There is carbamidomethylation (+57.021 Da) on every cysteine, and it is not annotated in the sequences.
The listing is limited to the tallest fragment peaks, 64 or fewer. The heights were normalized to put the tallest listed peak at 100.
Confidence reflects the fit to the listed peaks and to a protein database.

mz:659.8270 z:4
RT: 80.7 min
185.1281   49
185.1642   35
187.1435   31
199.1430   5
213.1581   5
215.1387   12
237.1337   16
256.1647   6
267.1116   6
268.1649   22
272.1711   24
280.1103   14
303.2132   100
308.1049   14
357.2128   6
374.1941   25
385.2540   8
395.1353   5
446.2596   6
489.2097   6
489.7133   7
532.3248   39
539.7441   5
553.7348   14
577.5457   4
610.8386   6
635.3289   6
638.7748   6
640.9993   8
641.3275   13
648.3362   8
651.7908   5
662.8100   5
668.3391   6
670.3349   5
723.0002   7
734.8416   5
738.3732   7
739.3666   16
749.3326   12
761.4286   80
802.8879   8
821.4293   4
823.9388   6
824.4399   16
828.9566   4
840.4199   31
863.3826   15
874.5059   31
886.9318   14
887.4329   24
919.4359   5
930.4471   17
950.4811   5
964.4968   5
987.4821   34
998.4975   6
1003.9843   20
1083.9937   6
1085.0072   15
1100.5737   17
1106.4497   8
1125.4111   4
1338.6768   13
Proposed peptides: {"AIATLCFSPAHETHLFTASYDKR": "almost certain, 99%"}
PTMs: only the fixed ones
Calculated monoisotopic mass: 2635.2853 Da
Precursor error: -2.4 ppm
Matched intensity: 39%
Stretches of unproven order: A1-I2, P9-A10, H11-E12, T13-H14, S19-D21, K22-R23
Fragment annotation:
y2 +KR 303.2132
y5 +SYD 668.3391
y6 +A 739.3666
y7 +T 840.4199
y8 +F 987.4821
y9 +L 1100.5737
y11 +TH 1338.6768
y13++ +HE 802.8879
y15++ +PA 886.9318
y16++ +S 930.4471
y17++ +F 1003.9843
y18++ +C 1083.9937
y18+++ 723.0002
b2 +AI 185.1281
b3 +A 256.1647
b4 +T 357.2128
internal-CFS 395.1353
y15++ isotope 887.4329

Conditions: Sample source (organism): Homo sapiens. Recorded for this sample: material: cultured cells; fraction: HILIC fraction 12. Proteins were digested with trypsin. MS2 fragmentation method: HCD.